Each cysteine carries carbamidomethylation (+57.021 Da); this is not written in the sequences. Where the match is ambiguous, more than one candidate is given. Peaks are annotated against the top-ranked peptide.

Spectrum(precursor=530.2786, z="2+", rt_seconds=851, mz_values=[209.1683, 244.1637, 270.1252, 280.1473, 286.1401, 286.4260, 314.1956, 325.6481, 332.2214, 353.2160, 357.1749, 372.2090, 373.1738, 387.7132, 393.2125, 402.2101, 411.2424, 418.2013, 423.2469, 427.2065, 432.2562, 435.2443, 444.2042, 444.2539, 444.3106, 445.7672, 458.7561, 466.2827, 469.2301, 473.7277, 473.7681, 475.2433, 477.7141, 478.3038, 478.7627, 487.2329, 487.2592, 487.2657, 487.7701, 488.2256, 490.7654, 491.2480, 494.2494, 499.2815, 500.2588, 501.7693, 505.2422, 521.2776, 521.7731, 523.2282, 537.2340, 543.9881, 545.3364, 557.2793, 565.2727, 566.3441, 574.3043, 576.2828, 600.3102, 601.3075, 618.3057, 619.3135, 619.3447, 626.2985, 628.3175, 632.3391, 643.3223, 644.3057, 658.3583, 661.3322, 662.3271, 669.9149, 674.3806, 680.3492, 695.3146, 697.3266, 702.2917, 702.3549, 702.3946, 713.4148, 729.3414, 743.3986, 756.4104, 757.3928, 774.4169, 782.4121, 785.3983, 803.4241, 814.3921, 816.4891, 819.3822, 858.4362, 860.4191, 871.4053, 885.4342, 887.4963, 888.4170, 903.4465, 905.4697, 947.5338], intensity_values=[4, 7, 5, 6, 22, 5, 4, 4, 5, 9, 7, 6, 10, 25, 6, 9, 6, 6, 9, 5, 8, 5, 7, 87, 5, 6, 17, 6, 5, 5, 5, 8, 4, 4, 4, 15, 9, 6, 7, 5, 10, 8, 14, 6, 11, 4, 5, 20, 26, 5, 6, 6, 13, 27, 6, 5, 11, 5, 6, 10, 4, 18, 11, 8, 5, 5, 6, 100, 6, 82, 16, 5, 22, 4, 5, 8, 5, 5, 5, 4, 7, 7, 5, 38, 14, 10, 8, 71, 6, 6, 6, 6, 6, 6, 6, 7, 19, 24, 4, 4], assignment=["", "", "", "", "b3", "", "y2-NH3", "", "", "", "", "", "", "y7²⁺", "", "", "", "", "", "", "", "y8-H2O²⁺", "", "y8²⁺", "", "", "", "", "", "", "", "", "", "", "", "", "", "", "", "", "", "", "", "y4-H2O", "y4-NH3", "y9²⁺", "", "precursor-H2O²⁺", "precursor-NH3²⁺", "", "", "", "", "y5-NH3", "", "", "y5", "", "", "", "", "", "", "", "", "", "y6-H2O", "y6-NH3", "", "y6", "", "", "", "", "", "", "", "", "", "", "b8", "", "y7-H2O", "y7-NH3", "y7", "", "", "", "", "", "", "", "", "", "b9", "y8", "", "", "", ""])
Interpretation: GDLLSGGERR [very strong, 99%]
Modified residues: none; Formula: C42H74N16O16; Explained intensity: 44%; Bonds covered: 7 of 9; Neutral mass: 1058.543 Da; Order not fixed by the main ion series: G6-E8
Apparently also in the isolation window: AVDAAHEAFK, charge 2, m/z 529.77; its peaks: b4 = 357.1749, b6 = 565.2727, y6 = 702.3549, y8 = 888.4170

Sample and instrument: The specimen is from Flavobacterium sp. F52. Conditions of this sample: strain: DSM2064 (UW101); material: whole cells; medium: minimal A medium with xyloglucan. Digestion: trypsin. The instrument in this experiment was Orbitrap Fusion.